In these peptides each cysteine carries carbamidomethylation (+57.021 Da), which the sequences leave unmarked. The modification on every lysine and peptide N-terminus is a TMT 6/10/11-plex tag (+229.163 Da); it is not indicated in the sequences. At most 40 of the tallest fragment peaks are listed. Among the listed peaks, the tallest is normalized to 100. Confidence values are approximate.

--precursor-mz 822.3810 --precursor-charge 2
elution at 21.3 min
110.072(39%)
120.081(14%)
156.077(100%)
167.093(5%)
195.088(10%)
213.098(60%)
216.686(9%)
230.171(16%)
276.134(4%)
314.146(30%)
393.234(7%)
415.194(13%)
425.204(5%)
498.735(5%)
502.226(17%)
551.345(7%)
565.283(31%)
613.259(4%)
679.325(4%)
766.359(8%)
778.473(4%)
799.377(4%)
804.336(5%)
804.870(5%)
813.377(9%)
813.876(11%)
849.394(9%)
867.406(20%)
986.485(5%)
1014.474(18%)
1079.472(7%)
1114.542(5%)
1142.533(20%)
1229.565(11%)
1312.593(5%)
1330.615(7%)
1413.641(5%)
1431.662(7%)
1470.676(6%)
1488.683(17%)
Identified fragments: 110.072 immonium H, 120.081 immonium F, 156.077 y1+, 195.088 y2-H2O+, 213.098 y2+, 230.171 intact tag, 276.134 int FQ, 314.146 y3+, 393.234 b1+, 415.194 y4+, 502.226 y5+, 565.283 b3+, 613.259 y6-NH3+, 679.325 b5+, 766.359 b6+, 813.377 precursor-H2O++, 813.876 precursor-H2O++ M+1, 849.394 b7-H2O+, 867.406 b7+, 986.485 a8+, 1014.474 b8+, 1079.472 y11+, 1114.542 a9+, 1142.533 b9+, 1229.565 b10+, 1312.593 b11-H2O+, 1330.615 b11+, 1413.641 b12-H2O+, 1431.662 b12+, 1470.676 b13-H2O+, 1488.683 b13+
Plausible peptides:
#1 YGDGGSTFQSTTGH: firm
Precursor error: +2.9 ppm | Intensity explained: 91% | Cleavages seen: 11 of 13 | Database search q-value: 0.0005 | Protein: Heterogeneous nuclear ribonucleoprotein H (Hnrnph1, Q8VHV7) | Position in protein: 276-289 | Observed mass: 1642.747 Da | Peptide ends: one end was not made by the enzyme | Residues the ladder does not order: G2-D3

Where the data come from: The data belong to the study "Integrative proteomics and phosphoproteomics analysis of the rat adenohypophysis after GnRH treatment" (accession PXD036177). Sample: Rattus norvegicus. Experimental condition: material: adenohypophysis; multiplexed conditions: negative control and GnRH (gonadorelin) treated. Peptides were generated by digestion with trypsin. Instrument and fragmentation method: Q Exactive HF, HCD.